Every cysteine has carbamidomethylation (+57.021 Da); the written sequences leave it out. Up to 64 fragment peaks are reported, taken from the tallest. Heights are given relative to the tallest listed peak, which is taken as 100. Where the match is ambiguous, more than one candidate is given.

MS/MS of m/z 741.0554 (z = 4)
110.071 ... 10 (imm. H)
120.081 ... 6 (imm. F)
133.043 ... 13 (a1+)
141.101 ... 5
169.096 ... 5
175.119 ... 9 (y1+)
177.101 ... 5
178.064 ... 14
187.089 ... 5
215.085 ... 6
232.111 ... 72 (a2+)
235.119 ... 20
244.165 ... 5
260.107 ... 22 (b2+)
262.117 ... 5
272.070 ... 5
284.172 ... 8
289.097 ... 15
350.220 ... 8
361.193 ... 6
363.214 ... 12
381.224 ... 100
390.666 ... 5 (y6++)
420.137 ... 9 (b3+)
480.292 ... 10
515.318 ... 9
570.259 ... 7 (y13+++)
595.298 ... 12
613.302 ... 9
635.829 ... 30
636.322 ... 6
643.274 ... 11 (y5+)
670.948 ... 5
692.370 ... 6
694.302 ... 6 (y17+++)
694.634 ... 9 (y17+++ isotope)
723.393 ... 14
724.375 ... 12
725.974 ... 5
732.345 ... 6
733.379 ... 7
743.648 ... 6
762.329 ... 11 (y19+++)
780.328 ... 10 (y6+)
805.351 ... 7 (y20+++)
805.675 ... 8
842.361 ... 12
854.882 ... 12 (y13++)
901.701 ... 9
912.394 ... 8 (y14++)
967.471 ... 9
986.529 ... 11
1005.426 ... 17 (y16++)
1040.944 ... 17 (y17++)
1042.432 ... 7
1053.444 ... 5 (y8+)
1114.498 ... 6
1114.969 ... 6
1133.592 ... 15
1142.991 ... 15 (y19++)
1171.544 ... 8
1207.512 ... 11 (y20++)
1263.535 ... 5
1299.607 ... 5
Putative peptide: CVCQEGFAGEDCREPLCLHNCHGR
Confidence: 99%
Calculated mass: 2960.1993 Da
Precursor mass error: -2.3 ppm
Share of listed intensity explained: 39%
From protein: Tenascin (TNC, F1MRZ6)
Species: Bos taurus

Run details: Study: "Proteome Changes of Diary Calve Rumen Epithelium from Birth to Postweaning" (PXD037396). The sample under study is from Bos taurus. Experimental condition: strain: Holstein; material: rumen epithelium. The digesting enzyme was trypsin. How were the spectra acquired? On Q Exactive HF, using HCD.